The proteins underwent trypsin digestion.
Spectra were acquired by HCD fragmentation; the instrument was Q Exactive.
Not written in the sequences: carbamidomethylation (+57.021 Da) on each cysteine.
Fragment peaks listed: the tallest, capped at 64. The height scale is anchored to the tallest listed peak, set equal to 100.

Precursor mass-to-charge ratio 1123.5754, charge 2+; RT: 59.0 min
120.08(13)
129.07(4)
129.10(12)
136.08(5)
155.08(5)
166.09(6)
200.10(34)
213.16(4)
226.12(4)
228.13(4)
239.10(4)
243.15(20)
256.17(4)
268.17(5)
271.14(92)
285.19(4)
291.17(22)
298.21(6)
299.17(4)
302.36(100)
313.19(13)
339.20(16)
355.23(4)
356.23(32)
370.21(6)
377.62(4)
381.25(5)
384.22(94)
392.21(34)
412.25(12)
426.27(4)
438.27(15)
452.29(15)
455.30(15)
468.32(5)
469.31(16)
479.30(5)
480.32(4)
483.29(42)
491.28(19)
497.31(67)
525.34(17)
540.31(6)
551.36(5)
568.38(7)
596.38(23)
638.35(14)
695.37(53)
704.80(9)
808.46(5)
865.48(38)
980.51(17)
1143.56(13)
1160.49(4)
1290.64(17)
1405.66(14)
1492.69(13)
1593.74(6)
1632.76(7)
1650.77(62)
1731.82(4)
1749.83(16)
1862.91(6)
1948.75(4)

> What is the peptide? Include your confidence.
GAAAILVGTSDFYDGIGFVTGSK 0.99

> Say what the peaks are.
ion	m/z
b5	384.22
b4	271.14
b6	497.31
y16	1650.77
y7	695.37
y9	865.48
b3	200.10
y4	392.21
a5	356.23
b7	596.38
y3	291.17
a4	243.15
y5	491.28
y10	980.51
y12	1290.64
a6	469.31
y17	1749.83
y13	1405.66
y6	638.35
immonium F	120.08
y11	1143.56
y14	1492.69
y1-H2O	129.10
a7	568.38
y16-H2O	1632.76
y15	1593.74
int(AIL)	298.21
y18	1862.91
immonium Y	136.08
y8	808.46
b6-H2O	479.30
b2	129.07
int(LV)	213.16
y17-H2O	1731.82
int(AAI)	256.17
int(GIG)	228.13

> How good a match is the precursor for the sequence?
A theoretical m/z of 1123.5706 puts the error at +4.3 ppm.

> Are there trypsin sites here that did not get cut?
Missed cleavages: none.

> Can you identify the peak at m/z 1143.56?
m/z 1143.56 is identified as y11, representing the last 11 residues (YDGIGFVTGSK), charge 1+.